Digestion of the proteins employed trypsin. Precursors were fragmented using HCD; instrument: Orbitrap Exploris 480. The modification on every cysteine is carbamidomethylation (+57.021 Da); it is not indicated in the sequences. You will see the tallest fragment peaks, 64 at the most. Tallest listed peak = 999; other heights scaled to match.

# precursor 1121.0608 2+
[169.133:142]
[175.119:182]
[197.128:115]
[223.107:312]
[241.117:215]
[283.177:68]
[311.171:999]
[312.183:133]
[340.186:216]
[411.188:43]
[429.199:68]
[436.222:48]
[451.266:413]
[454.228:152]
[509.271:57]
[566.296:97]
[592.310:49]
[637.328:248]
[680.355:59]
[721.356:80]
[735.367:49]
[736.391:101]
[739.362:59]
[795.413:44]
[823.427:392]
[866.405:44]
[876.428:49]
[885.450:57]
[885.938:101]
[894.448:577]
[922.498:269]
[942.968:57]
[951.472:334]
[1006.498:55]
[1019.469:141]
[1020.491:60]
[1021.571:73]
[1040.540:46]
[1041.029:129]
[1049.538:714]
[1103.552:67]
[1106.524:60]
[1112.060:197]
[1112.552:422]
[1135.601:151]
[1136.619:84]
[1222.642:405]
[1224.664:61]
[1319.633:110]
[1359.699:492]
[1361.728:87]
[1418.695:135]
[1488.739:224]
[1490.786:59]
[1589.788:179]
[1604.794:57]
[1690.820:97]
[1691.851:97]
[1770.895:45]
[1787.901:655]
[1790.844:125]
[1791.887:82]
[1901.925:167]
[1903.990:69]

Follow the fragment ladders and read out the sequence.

The precursor appears at m/z 1121.0608 with charge 2+; its neutral mass is 2240.107 Da.

Beginning at water plus a proton (19.018), read the y ions from the C-terminus:
y1 175.119: +156.101 = R
y3 451.266: +276.147 = a gap that may be L/I + Y (this step gives no order)
y4 566.296: +115.030 = D
y5 637.328: +71.032 = A
y6 736.391: +99.063 = V
y7 823.427: +87.036 = S
y8 922.498: +99.071 = V
y9 1021.571: +99.073 = V
y10 1135.601: +114.030 = N
y11 1222.642: +87.041 = S
y12 1359.699: +137.057 = H
y13 1488.739: +129.040 = E
y14 1589.788: +101.049 = T
y15 1690.820: +101.032 = T
y17 1901.925: +211.105 = a gap that may be N + P (this step gives no order)
Gap between the last y ion and the whole peptide (MH+): 339.19 = an unread stretch

We read the b series from the N-terminus, starting from a proton (1.007):
b(n) 241.117: +240.110 = an unread stretch
b(n) 340.186: +99.069 = V
b(n) 454.228: +114.042 = N
b(n) 1019.469: +565.241 = an unread stretch
b(n) 1418.695: +399.226 = an unread stretch
b(n) 1604.794: +186.099 = a gap that may be W, or S + V (this step gives no order)
b(n) 1790.844: +186.050 = a gap that may be A + D, or E + G (this step gives no order)
Beyond the last b ion, up to the whole peptide (MH+, less water): 432.26 = an unread stretch

Given the precursor mass, the b ion at 454.228 and the y ion at 1690.820 break bonds that are 97.07 apart: P

That gives <gap 240.110>VNPTTEHSNVVSVAD<gap 276.147>R; these steps do not settle the rest.

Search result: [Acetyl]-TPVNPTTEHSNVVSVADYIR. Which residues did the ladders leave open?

[Acetyl]-TP weighs 240.111, for the gap of 240.110.
YI weighs 276.147, for the gap of 276.147.
Peptide mass: 2240.107 Da (calculated).

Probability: 0.99
Peak identities:
mz,ion
169.133,int. PV-28
175.119,y_1
197.128,int. PV
223.107,b_2-18
241.117,b_2
311.171,int. PVN
340.186,b_3
429.199,int. PTTE
436.222,b_4-18
451.266,y_3
454.228,b_4
509.271,int. PVNPT
566.296,y_4
637.328,y_5
680.355,y_12^2
735.367,b_7-18
736.391,y_6
795.413,y_14^2
823.427,y_7
885.450,y_16-18^2
885.938,y_16-17^2
894.448,y_16^2
922.498,y_8
942.968,y_17-17^2
951.472,y_17^2
1019.469,b_9
1021.571,y_9
1040.540,y_19-18^2
1041.029,y_19-17^2
1049.538,y_19^2
1106.524,b_10
1112.060,p-18^2
1112.552,p-17^2
1135.601,y_10
1222.642,y_11
1319.633,b_12
1359.699,y_12
1418.695,b_13
1488.739,y_13
1589.788,y_14
1604.794,b_15
1690.820,y_15
1770.895,y_16-17
1787.901,y_16
1790.844,b_17
1901.925,y_17